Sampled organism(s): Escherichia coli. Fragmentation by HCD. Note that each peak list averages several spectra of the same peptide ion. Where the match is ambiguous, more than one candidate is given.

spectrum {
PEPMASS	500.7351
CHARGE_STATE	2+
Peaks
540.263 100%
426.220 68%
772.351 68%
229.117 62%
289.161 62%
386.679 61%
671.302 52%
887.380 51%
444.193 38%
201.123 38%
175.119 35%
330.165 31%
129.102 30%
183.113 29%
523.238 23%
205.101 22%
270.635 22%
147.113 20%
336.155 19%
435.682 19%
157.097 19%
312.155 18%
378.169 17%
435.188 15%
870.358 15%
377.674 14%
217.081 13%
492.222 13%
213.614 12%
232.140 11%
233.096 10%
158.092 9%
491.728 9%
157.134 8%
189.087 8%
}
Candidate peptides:
  LDTMNHGGR (prob. 99%)
PTMs: none
Formula: C39H65N15O14S
Theoretical neutral mass: 999.4556 Da
Share of listed intensity explained: 90%
Cleavages seen: 8 of 8
Protein match: L-threonine 3-dehydrogenase (tdh, P07913)
Residues: 250-258
Species: Escherichia coli
Residues the ladder does not order: none
Matched peaks:
y(1)-NH3: 158.092
y(1): 175.119
int DT-CO: 189.087
a(2): 201.123
y(4)-NH3^2+: 205.101
y(4)^2+: 213.614
int DT: 217.081
b(2): 229.117
y(2): 232.140
int TM: 233.096
y(5)^2+: 270.635
y(3): 289.161
b(3)-H2O: 312.155
b(3): 330.165
y(6)^2+: 336.155
y(7)-H2O^2+: 377.674
y(7)-NH3^2+: 378.169
y(7)^2+: 386.679
y(4): 426.220
y(8)-H2O^2+: 435.188
y(8)-NH3^2+: 435.682
y(8)^2+: 444.193
p-H2O^2+: 491.728
p-NH3^2+: 492.222
y(5)-NH3: 523.238
y(5): 540.263
y(6): 671.302
y(7): 772.351
y(8)-NH3: 870.358
y(8): 887.380